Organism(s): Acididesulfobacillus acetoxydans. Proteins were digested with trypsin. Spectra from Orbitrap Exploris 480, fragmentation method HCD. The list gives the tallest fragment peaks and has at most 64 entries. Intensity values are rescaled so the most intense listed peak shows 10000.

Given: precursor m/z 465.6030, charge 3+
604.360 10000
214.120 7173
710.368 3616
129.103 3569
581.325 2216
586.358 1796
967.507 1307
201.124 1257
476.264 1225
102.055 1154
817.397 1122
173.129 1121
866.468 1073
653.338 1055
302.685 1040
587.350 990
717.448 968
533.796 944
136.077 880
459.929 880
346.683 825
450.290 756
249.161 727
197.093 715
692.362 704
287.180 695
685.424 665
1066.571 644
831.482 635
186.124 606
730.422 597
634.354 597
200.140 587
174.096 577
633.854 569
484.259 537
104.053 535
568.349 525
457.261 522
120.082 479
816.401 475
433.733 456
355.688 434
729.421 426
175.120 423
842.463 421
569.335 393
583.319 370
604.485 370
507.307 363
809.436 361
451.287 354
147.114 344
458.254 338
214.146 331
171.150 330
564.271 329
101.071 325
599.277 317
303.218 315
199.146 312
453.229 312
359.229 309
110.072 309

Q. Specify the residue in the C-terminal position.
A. Lysine, K.

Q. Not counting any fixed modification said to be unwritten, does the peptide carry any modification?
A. None.

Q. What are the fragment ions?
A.
E immonium 102.055
M immonium 104.053
F immonium 120.082
y1-H2O+ 129.103
y1+ 147.114
y2+ 303.218
y5-H2O++ 346.683
y5++ 355.688
y7++ 433.733
y3+ 450.290
p-NH3+++ 459.929
y8++ 484.259
y9++ 533.796
b6-H2O+ 568.349
b6-NH3+ 569.335
y4+ 581.325
y10++ 583.319
b6+ 586.358
y11++ 633.854
y11++ isotope 634.354
b7+ 685.424
y5-H2O+ 692.362
y5+ 710.368
y6+ 809.436
y7+ 866.468
y8+ 967.507
y9+ 1066.571

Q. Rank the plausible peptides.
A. KTVVTGVEMFRK (very high)
Probably mixed in: VNIPGFRK, charge 2, m/z 465.78; its peaks: b2+ 214.120, y4+ 507.307, y5+ 604.360, y6+ 717.448, y7+ 831.482